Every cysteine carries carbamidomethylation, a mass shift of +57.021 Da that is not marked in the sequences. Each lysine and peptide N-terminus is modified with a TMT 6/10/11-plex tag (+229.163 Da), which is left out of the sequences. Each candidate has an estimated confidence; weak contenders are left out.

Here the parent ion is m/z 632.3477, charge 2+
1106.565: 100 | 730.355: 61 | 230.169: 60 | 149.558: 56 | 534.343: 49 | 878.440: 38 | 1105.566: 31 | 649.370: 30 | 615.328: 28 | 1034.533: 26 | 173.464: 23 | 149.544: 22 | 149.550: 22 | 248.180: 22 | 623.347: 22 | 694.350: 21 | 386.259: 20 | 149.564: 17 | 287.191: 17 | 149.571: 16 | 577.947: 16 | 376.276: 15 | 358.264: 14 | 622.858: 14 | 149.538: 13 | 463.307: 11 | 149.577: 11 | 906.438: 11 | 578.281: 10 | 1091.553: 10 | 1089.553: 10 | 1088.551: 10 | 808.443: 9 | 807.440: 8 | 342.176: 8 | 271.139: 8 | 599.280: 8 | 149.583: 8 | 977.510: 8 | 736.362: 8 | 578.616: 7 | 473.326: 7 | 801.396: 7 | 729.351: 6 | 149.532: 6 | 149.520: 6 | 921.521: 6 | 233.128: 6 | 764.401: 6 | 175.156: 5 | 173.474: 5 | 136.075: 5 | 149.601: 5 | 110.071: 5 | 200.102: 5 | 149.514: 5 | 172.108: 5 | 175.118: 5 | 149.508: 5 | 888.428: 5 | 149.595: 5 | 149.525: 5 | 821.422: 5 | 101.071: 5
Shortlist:
1. GVGGDDASK (prob. 0.99)
Modified residues: only the fixed ones; Molecular formula: C47[13C]8H92N12[15N]2O19; Theoretical neutral mass: 1262.6872 Da; Explained intensity: 39%; Bond coverage: 8 of 8; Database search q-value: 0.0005; From protein: M protein repeat protein (CTHT_0066770, G0SGL6); Species: Chaetomium thermophilum; Neutral mass: 1262.681 Da; Stretches of unproven order: none
Matched peaks:
1106.565: 100 [?] | 730.355: 61 [b6] | 230.169: 60 [intact tag] | 149.558: 56 [?] | 534.343: 49 [y3] | 878.440: 38 [y7] | 1105.566: 31 [?] | 649.370: 30 [y4] | 615.328: 28 [b5] | 1034.533: 26 [?] | 173.464: 23 [?] | 149.544: 22 [?] | 149.550: 22 [?] | 248.180: 22 [?] | 623.347: 22 [parent-H2O 2+] | 694.350: 21 [?] | 386.259: 20 [b2] | 149.564: 17 [?] | 287.191: 17 [b1] | 149.571: 16 [?] | 577.947: 16 [?] | 376.276: 15 [y1] | 358.264: 14 [a2] | 622.858: 14 [?] | 149.538: 13 [?] | 463.307: 11 [y2] | 149.577: 11 [?] | 906.438: 11 [?] | 578.281: 10 [?] | 1091.553: 10 [?] | 1089.553: 10 [?] | 1088.551: 10 [?] | 808.443: 9 [?] | 807.440: 8 [?] | 342.176: 8 [?] | 271.139: 8 [?] | 599.280: 8 [?] | 149.583: 8 [?] | 977.510: 8 [y8] | 736.362: 8 [?] | 578.616: 7 [?] | 473.326: 7 [?] | 801.396: 7 [b7] | 729.351: 6 [?] | 149.532: 6 [?] | 149.520: 6 [?] | 921.521: 6 [?] | 233.128: 6 [?] | 764.401: 6 [y5] | 175.156: 5 [?] | 173.474: 5 [?] | 136.075: 5 [?] | 149.601: 5 [?] | 110.071: 5 [?] | 200.102: 5 [?] | 149.514: 5 [?] | 172.108: 5 [?] | 175.118: 5 [?] | 149.508: 5 [?] | 888.428: 5 [b8] | 149.595: 5 [?] | 149.525: 5 [?] | 821.422: 5 [y6] | 101.071: 5 [?]

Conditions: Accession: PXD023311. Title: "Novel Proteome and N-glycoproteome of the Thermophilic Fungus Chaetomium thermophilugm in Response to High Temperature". Derived from Thermochaetoides thermophila. Sample conditions: strain: CGMCC 3.17990; material: mycelium; medium: CCM medium; time: 3 days growth; temperature: 30, 50 and 55 °C mixed in one TMT set; fraction: 5. The proteins had been digested by trypsin. Acquired on Q Exactive Plus with HCD.